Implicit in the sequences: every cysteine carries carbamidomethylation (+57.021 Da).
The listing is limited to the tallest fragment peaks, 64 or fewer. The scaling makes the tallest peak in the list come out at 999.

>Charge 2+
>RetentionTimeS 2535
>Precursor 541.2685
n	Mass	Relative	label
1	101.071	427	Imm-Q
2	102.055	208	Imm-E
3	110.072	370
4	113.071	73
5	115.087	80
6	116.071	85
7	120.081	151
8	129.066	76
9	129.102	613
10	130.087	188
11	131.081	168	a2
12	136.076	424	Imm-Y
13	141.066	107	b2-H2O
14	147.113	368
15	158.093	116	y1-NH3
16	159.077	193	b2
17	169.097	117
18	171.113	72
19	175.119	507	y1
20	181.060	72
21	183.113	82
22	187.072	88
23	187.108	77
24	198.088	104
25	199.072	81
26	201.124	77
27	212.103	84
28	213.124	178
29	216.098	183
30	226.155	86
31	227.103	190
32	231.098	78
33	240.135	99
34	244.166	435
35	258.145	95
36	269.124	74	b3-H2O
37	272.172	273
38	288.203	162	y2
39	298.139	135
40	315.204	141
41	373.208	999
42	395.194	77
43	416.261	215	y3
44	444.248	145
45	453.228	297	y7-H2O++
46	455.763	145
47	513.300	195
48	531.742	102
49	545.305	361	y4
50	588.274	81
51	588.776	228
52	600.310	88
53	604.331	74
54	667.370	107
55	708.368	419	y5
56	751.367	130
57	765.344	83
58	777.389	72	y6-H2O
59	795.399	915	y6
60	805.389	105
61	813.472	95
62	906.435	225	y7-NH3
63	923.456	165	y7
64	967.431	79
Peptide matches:
1. ASQSYEQLR [0.99]
Modifications: none
Calculated monoisotopic mass: 1080.5200 Da
Precursor mass error: +2.3 ppm
Matched intensity: 40%
Bond coverage: 7 of 8
From protein: Annexin (DPMN_025094, A0A9D4LQG7)
Measured neutral mass: 1080.522 Da
Specificity: one end was not made by the enzyme

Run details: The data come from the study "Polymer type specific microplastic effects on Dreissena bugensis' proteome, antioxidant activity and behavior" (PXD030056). organism=Dreissena rostriformis bugensis. Sample conditions: material: digestive gland. The protein sample was treated with trypsin for digestion. The peptides were measured on Q Exactive HF-X.